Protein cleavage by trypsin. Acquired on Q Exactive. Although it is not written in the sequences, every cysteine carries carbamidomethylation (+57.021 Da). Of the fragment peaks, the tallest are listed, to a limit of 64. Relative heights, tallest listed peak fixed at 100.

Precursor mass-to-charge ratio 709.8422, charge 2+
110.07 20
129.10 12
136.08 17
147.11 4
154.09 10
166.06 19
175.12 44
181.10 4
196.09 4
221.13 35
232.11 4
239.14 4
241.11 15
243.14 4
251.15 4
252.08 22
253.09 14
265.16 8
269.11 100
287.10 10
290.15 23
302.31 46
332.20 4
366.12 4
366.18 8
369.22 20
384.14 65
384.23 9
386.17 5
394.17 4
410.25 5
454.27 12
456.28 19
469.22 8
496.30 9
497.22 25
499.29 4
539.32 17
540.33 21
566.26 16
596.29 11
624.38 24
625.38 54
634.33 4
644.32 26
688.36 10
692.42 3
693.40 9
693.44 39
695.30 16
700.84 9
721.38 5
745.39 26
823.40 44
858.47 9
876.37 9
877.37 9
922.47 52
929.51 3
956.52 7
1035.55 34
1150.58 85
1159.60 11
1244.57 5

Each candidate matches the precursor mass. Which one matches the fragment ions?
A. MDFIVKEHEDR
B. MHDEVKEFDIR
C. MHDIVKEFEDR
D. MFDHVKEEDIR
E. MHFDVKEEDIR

MHDIVKEFEDR, option C.

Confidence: high
Peak identities:
H immonium 110.07
y1 175.12
a2 241.11
int HD 253.09
b2 269.11
y2 290.15
b3-H2O 366.12
int HDI 366.18
b3 384.14
int DIVK 456.28
a4 469.22
b4 497.22
y4 566.26
b5 596.29
y10++ 644.32
y5 695.30
precursor-H2O++ 700.84
y6 823.40
y7 922.47
y8 1035.55
y9 1150.58
b10 1244.57